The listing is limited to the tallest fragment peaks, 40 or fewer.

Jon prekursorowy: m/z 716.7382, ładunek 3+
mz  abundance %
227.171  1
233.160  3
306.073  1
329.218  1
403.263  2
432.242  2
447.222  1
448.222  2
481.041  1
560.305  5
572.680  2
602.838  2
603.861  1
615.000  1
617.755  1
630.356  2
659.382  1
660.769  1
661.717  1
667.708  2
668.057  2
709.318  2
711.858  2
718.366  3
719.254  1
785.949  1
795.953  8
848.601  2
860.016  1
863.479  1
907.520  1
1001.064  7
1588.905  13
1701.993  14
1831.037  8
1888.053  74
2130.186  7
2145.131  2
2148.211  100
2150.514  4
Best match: FIGELGK[hydroxyisobutyryl]LDLIHESILHK
Estimated confidence: low
Not ruled out: n/a
Assigned peaks: 432.242 [y7++] | 447.222 [b4] | 560.305 [b5] | 602.838 [y10++] | 659.382 [y11++] | 785.949 [y13-H2O++] | 863.479 [y7] | 1001.064 [y17++] | 1588.905 [y13] | 1701.993 [y14] | 1831.037 [y15] | 1888.053 [y16] | 2148.211 [prec]

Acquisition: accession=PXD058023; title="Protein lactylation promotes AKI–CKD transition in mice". Source species: Mus musculus. The digestion used trypsin. Instrument of acquisition: timsTOF Pro. Fragments with a clear isotope pattern were recalculated as singly charged ions.